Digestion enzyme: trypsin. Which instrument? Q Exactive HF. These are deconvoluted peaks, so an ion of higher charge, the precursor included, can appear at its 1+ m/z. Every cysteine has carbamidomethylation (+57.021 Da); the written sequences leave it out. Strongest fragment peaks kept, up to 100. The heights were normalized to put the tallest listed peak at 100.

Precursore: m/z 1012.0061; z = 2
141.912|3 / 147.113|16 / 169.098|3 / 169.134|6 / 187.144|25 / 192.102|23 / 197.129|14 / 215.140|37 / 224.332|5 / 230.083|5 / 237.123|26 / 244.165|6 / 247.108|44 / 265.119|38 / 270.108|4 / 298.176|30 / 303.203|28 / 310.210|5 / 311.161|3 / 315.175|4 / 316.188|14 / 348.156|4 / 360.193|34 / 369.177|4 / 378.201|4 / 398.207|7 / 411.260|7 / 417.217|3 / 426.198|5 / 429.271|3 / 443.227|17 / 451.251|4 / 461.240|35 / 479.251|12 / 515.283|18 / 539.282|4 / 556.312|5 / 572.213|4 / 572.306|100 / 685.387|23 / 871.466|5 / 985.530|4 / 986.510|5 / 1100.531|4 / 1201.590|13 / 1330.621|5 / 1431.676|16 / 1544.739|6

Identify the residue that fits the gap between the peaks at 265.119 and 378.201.
The match is leucine or isoleucine (L/I): gap 113.082, residue mass 113.084.

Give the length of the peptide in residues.
Length: 18 residues.

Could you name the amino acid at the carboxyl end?
K, that is, lysine.

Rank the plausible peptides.
YTLTLTETDNWIGPDGVK (confidence 0.99)

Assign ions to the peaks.
147.11 -> y1; 187.14 -> int TL-CO; 197.13 -> int TL-H2O; 215.14 -> int TL; 237.12 -> a2; 247.11 -> b2-H2O; 265.12 -> b2; 270.11 -> int GPD; 298.18 -> int TLT-H2O; 303.20 -> y3; 316.19 -> int TLT; 360.19 -> b3-H2O; 369.18 -> int PDGV; 378.20 -> b3; 429.27 -> int TLTL; 461.24 -> b4-H2O; 479.25 -> b4; 515.28 -> y5; 572.31 -> y6; 685.39 -> y7; 871.47 -> y8; 1100.53 -> y10; 1201.59 -> y11; 1330.62 -> y12; 1431.68 -> y13; 1544.74 -> y14

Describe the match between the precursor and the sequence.
The mass error is +1.5 ppm, as the calculated m/z is 1012.0046.

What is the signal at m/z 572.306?
m/z 572.306 is labelled y6, which refers to the last 6 residues (GPDGVK), charge 1+.